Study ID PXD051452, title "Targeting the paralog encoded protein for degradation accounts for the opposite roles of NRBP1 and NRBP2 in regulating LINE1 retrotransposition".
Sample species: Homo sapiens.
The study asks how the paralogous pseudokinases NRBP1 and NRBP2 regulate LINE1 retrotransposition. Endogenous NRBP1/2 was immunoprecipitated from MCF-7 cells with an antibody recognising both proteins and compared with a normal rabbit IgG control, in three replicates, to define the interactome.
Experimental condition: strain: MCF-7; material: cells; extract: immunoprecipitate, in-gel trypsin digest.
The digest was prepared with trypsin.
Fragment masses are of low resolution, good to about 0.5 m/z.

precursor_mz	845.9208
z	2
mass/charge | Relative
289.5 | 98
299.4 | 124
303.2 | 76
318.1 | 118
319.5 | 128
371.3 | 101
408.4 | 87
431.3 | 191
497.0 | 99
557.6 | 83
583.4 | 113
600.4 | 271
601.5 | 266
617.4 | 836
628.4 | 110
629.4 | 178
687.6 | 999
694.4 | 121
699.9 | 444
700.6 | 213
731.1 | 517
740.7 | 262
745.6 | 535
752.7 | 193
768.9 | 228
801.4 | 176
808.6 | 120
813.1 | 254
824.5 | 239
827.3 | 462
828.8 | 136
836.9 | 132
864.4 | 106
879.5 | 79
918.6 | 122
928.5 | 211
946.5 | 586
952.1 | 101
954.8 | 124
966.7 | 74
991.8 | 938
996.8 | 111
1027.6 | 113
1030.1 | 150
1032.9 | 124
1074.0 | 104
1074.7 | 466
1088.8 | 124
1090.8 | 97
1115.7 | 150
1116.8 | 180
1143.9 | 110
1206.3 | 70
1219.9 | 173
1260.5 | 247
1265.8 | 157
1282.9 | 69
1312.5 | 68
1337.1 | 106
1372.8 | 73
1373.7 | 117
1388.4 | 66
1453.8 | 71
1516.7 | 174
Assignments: 303.2 [y2+], 318.1 [b3+], 431.3 [y3+], 583.4 [b6-H2O+], 600.4 [y4-NH3+], 617.4 [y4+], 687.6 [y11++], 731.1 [y12++], 745.6 [y5+], 836.9 [precursor-H2O++], 918.6 [a9+], 928.5 [b9-H2O+], 946.5 [b9+], 991.8 [y7+], 1074.7 [b10+], 1090.8 [y8+], 1260.5 [b11+], 1373.7 [y11+], 1516.7 [b13+]
Shortlist: {"(+26)-GFSPADVFVQWQQR": "fairly confident, 90%"}
PTMs: an acetaldehyde adduct on the N-terminus
Calculated monoisotopic mass: 1689.8263 Da
Precursor error: +0.4 ppm
Intensity explained: 50%
Neutral mass: 1689.827 Da